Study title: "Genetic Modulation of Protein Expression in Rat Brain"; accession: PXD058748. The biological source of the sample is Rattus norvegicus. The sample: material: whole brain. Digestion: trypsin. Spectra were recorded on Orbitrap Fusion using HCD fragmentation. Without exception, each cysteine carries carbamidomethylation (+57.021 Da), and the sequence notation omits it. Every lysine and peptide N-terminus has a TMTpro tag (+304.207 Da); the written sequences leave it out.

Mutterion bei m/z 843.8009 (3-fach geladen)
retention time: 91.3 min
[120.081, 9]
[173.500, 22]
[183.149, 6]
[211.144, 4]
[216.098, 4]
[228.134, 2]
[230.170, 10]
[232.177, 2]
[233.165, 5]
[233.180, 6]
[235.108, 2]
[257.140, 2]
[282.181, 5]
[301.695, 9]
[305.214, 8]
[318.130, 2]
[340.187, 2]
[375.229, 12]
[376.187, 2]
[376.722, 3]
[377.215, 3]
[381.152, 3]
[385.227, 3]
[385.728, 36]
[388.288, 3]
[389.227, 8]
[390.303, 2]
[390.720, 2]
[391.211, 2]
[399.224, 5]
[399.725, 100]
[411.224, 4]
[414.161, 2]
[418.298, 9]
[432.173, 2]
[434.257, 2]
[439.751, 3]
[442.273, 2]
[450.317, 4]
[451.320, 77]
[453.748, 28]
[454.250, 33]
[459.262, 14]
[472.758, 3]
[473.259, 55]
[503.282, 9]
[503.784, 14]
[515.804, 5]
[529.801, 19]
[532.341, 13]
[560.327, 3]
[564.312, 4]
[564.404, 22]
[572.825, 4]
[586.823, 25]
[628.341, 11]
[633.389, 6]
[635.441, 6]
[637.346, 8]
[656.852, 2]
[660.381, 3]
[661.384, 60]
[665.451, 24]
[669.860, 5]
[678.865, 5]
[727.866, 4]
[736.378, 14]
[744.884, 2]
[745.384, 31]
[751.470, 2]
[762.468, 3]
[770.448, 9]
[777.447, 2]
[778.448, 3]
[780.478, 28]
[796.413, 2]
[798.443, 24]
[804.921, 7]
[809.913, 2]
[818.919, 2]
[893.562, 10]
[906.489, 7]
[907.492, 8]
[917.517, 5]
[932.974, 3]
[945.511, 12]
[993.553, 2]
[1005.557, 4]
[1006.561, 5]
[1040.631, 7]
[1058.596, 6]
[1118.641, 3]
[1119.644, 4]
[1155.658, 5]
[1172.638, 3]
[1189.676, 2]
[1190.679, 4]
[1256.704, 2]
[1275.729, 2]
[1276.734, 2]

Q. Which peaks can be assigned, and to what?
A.
y1+	451.320
y2+	564.404
y3+	665.451
y4+	780.478
y5+	893.562
y6+	1040.631
y7+	1155.658
y8+	1256.704
b1+	418.298
b2+	532.341
b3+	661.384
b4+	798.443
b4++	399.725
b5+	945.511
b5++	473.259
b6+	1058.596
b6++	529.801
b7+	1172.638
b7++	586.823
b8++	637.346
b10++	745.384
b11++	818.919
b13++	932.974
y4-H2O+	762.468
b4-H2O++	390.720
b4-NH3++	391.211
b8-H2O++	628.341
b9-H2O++	678.865
b10-H2O++	736.378
b11-H2O++	809.913
a1+	390.303
a3+	633.389
a4+	770.448
a5+	917.517
int(NT)	216.098
int(LN)	228.134
int(TTD)	318.130
int(DFL)	376.187
int(NEH)	381.152
int(NTTD)	432.173
imm. F	120.081
whole tag	305.214

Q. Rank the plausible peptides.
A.
#1 LNEHFLNTTDFLDTIK (0.99)